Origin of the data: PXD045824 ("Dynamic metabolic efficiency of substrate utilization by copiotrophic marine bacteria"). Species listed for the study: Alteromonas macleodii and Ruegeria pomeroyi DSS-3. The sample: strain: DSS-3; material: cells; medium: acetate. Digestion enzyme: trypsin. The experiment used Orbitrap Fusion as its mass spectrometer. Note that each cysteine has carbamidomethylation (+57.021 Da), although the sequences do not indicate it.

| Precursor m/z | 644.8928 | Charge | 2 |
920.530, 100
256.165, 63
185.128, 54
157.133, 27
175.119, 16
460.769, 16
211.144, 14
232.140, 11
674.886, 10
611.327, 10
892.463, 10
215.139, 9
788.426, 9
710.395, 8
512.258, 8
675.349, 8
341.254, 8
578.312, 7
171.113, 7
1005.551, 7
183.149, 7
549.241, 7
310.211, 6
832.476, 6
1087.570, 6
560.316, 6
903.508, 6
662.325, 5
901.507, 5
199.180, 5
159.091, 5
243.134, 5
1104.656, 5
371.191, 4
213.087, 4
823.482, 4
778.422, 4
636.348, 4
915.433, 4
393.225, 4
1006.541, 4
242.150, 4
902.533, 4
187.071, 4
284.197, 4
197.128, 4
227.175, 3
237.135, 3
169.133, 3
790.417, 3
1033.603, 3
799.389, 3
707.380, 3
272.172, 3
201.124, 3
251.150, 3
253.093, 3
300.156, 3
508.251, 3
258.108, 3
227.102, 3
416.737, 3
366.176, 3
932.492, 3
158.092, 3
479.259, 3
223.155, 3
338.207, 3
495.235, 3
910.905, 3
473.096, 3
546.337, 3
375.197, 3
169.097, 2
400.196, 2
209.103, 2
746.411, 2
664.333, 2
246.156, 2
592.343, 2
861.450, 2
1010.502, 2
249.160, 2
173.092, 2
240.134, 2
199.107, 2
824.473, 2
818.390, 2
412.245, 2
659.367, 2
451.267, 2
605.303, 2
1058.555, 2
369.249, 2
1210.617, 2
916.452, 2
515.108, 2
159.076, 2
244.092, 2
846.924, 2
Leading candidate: ALAIPLVVHAER
Match probability: 99%
Molecular formula: C59H101N17O15
Intensity explained: 56%
Bonds covered: 9 of 11
Source protein: phosphoenolpyruvate--protein phosphotransferase (SPO3034, Q5LP18)
Location: 371-382
Protein's organism: Ruegeria pomeroyi
Peak assignments: 175.119 [y1 +R]; 375.197 [y3 +AE]; 512.258 [y4 +H]; 611.327 [y5 +V]; 710.395 [y6 +V]; 823.482 [y7 +L]; 412.245 [y7^2]; 920.530 [y8 +P]; 460.769 [y8^2]; 1104.656 [y10 +AI]; 185.128 [b2 +AL]; 256.165 [b3 +A]; 369.249 [b4 +I]; 158.092 [y1-17]; 495.235 [y4-17]; 903.508 [y8-17]; 157.133 [a2]; 341.254 [a4]; 183.149 [internal-IP-28]; 209.103 [internal-HA]; 211.144 [internal-IP]; 237.135 [internal-VH]; 310.211 [internal-PLV]; 546.337 [internal-PLVVH]
Probably co-isolated: VAILNANYIAAR/2 at m/z 644.87, with 171.113 [b2]; 246.156 [y2]; 284.197 [b3]; 707.380 [y6]; 778.422 [y7]; 892.463 [y8]; 1005.551 [y9]